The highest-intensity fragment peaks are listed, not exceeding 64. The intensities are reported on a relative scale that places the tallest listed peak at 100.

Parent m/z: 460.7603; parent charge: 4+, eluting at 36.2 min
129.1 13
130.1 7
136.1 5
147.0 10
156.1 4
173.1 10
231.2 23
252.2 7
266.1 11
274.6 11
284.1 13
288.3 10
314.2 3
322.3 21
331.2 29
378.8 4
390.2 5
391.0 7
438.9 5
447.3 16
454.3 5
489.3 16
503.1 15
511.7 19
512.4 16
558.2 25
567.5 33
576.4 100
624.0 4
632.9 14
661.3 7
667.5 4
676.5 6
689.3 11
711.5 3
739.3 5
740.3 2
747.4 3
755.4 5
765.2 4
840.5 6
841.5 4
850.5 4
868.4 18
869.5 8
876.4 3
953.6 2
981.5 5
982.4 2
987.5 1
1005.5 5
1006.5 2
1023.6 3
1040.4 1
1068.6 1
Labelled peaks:
m/z 147.0: y1
m/z 284.1: y2
m/z 454.3: y4
m/z 391.0: y7^2
m/z 447.3: y8^2
m/z 511.7: y9^2
m/z 632.9: y11^2
m/z 676.5: y12^2
m/z 129.1: b2
m/z 489.3: b5
m/z 689.3: b7
m/z 266.1: y2-H2O
m/z 567.5: y10-H2O^2
m/z 624.0: y11-H2O^2
m/z 667.5: y12-H2O^2
m/z 558.2: b6-H2O
m/z 314.2: a4
m/z 576.4: y10^2 or b6
Match: AGRGFSLEELRVAGIHK (0.99)
Modifications: none
Elemental formula: C81H134N26O23
Error: +0.3 ppm
Share of listed intensity explained: 54%
Backbone bonds with an ion: 10 of 16
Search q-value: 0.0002
Source protein: Large ribosomal subunit protein eL13 (Rpl13, P47963)
Protein's organism: Mus musculus
Order taken from the database: A1-G2, R3-F5, R11-A13, G14-I15

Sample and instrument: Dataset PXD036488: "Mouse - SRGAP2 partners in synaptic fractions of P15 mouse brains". Taxonomy: Mus musculus. The enzyme used for digestion was trypsin. The peptide ions were fragmented by HCD; the mass spectrometer was Orbitrap Fusion. Fragments were measured at unit resolution, so match them within 0.5 m/z.